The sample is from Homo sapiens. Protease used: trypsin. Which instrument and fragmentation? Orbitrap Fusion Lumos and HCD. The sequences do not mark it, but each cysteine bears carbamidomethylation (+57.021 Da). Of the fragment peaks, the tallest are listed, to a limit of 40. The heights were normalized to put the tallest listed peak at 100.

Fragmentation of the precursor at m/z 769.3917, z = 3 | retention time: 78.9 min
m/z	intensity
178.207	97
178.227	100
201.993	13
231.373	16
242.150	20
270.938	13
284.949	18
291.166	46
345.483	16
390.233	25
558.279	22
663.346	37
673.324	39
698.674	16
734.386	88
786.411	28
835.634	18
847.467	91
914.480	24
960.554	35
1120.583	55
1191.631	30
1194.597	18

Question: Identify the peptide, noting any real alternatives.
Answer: K(gg)QSSQIQNSACILASWVSGK
Estimated confidence: confident

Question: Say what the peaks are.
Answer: 847.467 = y8; 734.386 = y7; 1120.583 = y10; 291.166 = y3; 673.324 = b5; 663.346 = y6; 960.554 = y9; 1191.631 = y11; 786.411 = b6; 390.233 = y4; 914.480 = b7; 558.279 = b9++; 242.150 = internal QI

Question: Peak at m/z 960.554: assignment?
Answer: For m/z 960.554, the assignment is y9: the last 9 residues (ILASWVSGK), charge 1+.